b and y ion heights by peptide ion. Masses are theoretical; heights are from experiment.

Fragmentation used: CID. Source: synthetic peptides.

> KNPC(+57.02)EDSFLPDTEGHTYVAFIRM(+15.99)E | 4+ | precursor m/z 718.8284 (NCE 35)
* 226.102 -> 7 y3^2;
* 243.145 -> 12 b2;
* 295.096 -> 8 y2;
* 315.139 -> 6 b5^2;
* 340.198 -> 5 b3;
* 356.178 -> 46 y5^2;
* 391.697 -> 12 y6^2;
* 416.169 -> 6 b7^2;
* 428.213 -> 15 y10^3;
* 441.231 -> 50 y7^2;
* 447.220 -> 8 y11^3;
* 451.197 -> 60 y3;
* 489.703 -> 52 b8^2;
* 500.229 -> 77 b4;
* 522.763 -> 27 y8^2;
* 523.917 -> 34 y13^3;
* 546.245 -> 250 b9^2;
* 562.259 -> 19 y14^3;
* 564.281 -> 131 y4;
* 573.287 -> 45 y9^2;
* 576.583 -> 13 b15^3;
* 594.610 -> 371 y15^3;
* 594.771 -> 371 b10^2;
* 610.265 -> 15 b16^3;
* 629.271 -> 49 b5;
* 632.305 -> 148 y16^3;
* 652.285 -> 25 b11^2;
* 664.620 -> 84 b17^3;
* 670.327 -> 114 y11^2;
* 681.328 -> 82 y17^3;
* 697.642 -> 160 b18^3;
* 702.809 -> 57 b12^2;
* 710.338 -> 98 y18^3;
* 711.349 -> 55 y5;
* 721.321 -> 4 b19^3;
* 734.848 -> 63 y12^2;
* 744.298 -> 31 b6;
* 767.330 -> 29 b13^2;
* 770.344 -> 130 b20^3;
* 782.387 -> 93 y6;
* 785.372 -> 56 y13^2;
* 791.695 -> 55 y20^3;
* 795.841 -> 29 b14^2;
* 808.039 -> 75 b21^3;
* 831.330 -> 45 b7;
* 842.885 -> 30 y14^2;
* 845.039 -> 18 y21^3;
* 860.073 -> 81 b22^3;
* 864.370 -> 38 b15^2;
* 877.389 -> 64 y22^3;
* 881.455 -> 56 y7;
* 891.412 -> 1000 y15^2;
* 909.084 -> 737 b23^3;
* 914.894 -> 226 b16^2;
* 947.954 -> 172 y16^2;
* 978.399 -> 129 b8;
* 996.426 -> 132 b17^2;
* 1021.488 -> 45 y17^2;
* 1044.518 -> 9 y8;
* 1045.960 -> 45 b18^2;
* 1065.004 -> 14 y18^2;
* 1081.478 -> 76 b19^2;
* 1091.483 -> 108 b9;
* 1122.518 -> 18 y19^2;
* 1145.566 -> 6 y9;
* 1188.535 -> 5 b10;
* 1211.555 -> 11 b21^2;
* 1267.054 -> 2 y21^2;
* 1282.625 -> 1 y10;
* 1289.605 -> 10 b22^2;
* 1315.581 -> 2 y22^2;
* 1339.646 -> 2 y11;
* 1372.602 -> 1 y23^2;
* 1468.689 -> 4 y12

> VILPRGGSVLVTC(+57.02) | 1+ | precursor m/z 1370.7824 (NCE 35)
* 492.249 -> 14 y4;
* 579.398 -> 155 b5;
* 636.419 -> 87 b6;
* 693.441 -> 45 b7;
* 735.371 -> 20 y7;
* 780.473 -> 63 b8;
* 879.541 -> 62 b9;
* 948.493 -> 23 y9;
* 992.625 -> 167 b10;
* 1045.546 -> 798 y10;
* 1091.693 -> 228 b11;
* 1158.630 -> 294 y11;
* 1192.741 -> 1000 b12;
* 1271.714 -> 53 y12

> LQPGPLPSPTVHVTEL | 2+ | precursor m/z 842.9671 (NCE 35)
* 242.150 -> 8 b2;
* 261.145 -> 3 y2;
* 362.192 -> 29 y3;
* 396.224 -> 17 b4;
* 448.248 -> 40 y8^2;
* 461.261 -> 36 y4;
* 493.277 -> 18 b5;
* 540.290 -> 24 y10^2;
* 598.320 -> 206 y5;
* 606.361 -> 156 b6;
* 612.840 -> 76 b12^2;
* 645.359 -> 39 y12^2;
* 662.375 -> 160 b13^2;
* 697.388 -> 37 y6;
* 703.414 -> 59 b7;
* 712.898 -> 360 b14^2;
* 722.396 -> 871 y14^2;
* 777.420 -> 1000 b15^2;
* 786.425 -> 149 y15^2;
* 790.446 -> 90 b8;
* 798.436 -> 115 y7;
* 887.499 -> 17 b9;
* 895.488 -> 123 y8;
* 982.520 -> 11 y9;
* 988.546 -> 38 b10;
* 1079.573 -> 582 y10;
* 1087.615 -> 134 b11;
* 1192.657 -> 58 y11;
* 1224.674 -> 70 b12;
* 1289.710 -> 95 y12;
* 1323.742 -> 117 b13;
* 1346.731 -> 3 y13;
* 1424.790 -> 43 b14;
* 1443.784 -> 304 y14

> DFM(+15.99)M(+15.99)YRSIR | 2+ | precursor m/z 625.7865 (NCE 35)
* 175.119 -> 3 y1;
* 263.103 -> 9 b2;
* 266.172 -> 2 y4^2;
* 288.203 -> 15 y2;
* 375.235 -> 34 y3;
* 410.138 -> 17 b3;
* 421.221 -> 16 y6^2;
* 438.673 -> 7 b6^2;
* 482.189 -> 11 b7^2;
* 494.739 -> 15 y7^2;
* 531.336 -> 10 y4;
* 538.731 -> 16 b8^2;
* 557.173 -> 12 b4;
* 568.273 -> 1000 y8^2;
* 694.399 -> 16 y5;
* 720.237 -> 11 b5;
* 841.435 -> 5 y6;
* 876.338 -> 12 b6;
* 963.370 -> 12 b7;
* 988.470 -> 22 y7;
* 1076.454 -> 63 b8

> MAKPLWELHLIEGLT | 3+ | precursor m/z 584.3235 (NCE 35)
* 166.094 -> 1 b3^2;
* 203.085 -> 3 b2;
* 233.150 -> 3 y2;
* 271.162 -> 1 b5^2;
* 290.171 -> 5 y3;
* 331.180 -> 6 b3;
* 364.202 -> 3 b6^2;
* 419.214 -> 20 y4;
* 428.723 -> 8 b7^2;
* 448.266 -> 2 y8^2;
* 485.265 -> 8 b8^2;
* 512.787 -> 3 y9^2;
* 532.298 -> 5 y5;
* 541.317 -> 8 b5;
* 553.794 -> 35 b9^2;
* 610.336 -> 34 b10^2;
* 645.382 -> 2 y6;
* 662.369 -> 1 y11^2;
* 666.878 -> 99 b11^2;
* 727.396 -> 4 b6;
* 731.400 -> 165 b12^2;
* 759.911 -> 270 b13^2;
* 774.943 -> 1 y13^2;
* 810.461 -> 4 y14^2;
* 816.453 -> 1000 b14^2;
* 856.439 -> 26 b7;
* 895.525 -> 1 y8;
* 969.523 -> 10 b8;
* 1024.567 -> 1 y9;
* 1106.582 -> 1 b9;
* 1219.666 -> 1 b10;
* 1332.750 -> 1 b11

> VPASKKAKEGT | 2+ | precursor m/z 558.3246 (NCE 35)
* 197.128 -> 44 b2;
* 242.150 -> 7 b5^2;
* 268.166 -> 33 b3;
* 306.130 -> 4 y3;
* 306.197 -> 4 b6^2;
* 355.198 -> 28 b4;
* 381.229 -> 12 y7^2;
* 405.763 -> 60 b8^2;
* 434.225 -> 62 y4;
* 460.264 -> 145 y9^2;
* 470.285 -> 75 b9^2;
* 483.293 -> 53 b5;
* 498.795 -> 167 b10^2;
* 505.262 -> 59 y5;
* 508.790 -> 1000 y10^2;
* 611.388 -> 18 b6;
* 633.357 -> 124 y6;
* 682.425 -> 30 b7;
* 761.452 -> 13 y7;
* 810.520 -> 32 b8;
* 848.484 -> 74 y8;
* 919.521 -> 94 y9;
* 939.562 -> 2 b9;
* 1016.573 -> 9 y10